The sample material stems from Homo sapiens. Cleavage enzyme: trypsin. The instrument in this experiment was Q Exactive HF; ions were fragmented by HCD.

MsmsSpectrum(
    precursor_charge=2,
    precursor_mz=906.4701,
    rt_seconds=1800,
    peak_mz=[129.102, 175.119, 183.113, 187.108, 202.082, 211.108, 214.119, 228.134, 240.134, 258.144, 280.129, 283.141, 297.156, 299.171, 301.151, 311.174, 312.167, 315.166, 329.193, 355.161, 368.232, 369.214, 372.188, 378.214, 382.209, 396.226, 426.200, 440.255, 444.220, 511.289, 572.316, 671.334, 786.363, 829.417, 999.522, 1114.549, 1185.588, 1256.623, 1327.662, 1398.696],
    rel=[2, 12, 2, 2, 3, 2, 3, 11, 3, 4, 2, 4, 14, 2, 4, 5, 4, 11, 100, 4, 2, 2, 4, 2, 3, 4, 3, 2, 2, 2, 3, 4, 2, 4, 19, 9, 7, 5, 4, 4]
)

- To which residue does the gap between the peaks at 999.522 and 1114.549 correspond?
  Difference 115.027, in line with asparagine (N) with deamidation (residue mass 115.027).

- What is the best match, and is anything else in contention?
  1. LNSVAAAAN(deam)GLGAEKDPGR, probability 0.99

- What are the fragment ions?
  175.119 y_1 | 329.193 y_3 | 444.220 y_4 | 572.316 y_5 | 829.417 y_8 | 999.522 y_10 | 1114.549 y_11 | 1185.588 y_12 | 1256.623 y_13 | 1327.662 y_14 | 1398.696 y_15 | 228.134 b_2 | 315.166 b_3 | 312.167 y_3-NH3 | 211.108 b_2-NH3 | 297.156 b_3-H2O | 396.226 b_4-H2O | 187.108 int. SV | 202.082 int. NS | 214.119 int. AAA | 240.134 int. EK-H2O | 258.144 int. EK | 283.141 int. NSV-H2O | 299.171 int. GLGA | 301.151 int. NSV | 372.188 int. NSVA

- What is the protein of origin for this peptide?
  Zinc finger protein 703 (ZNF703, Q9H7S9), residues 110 to 128.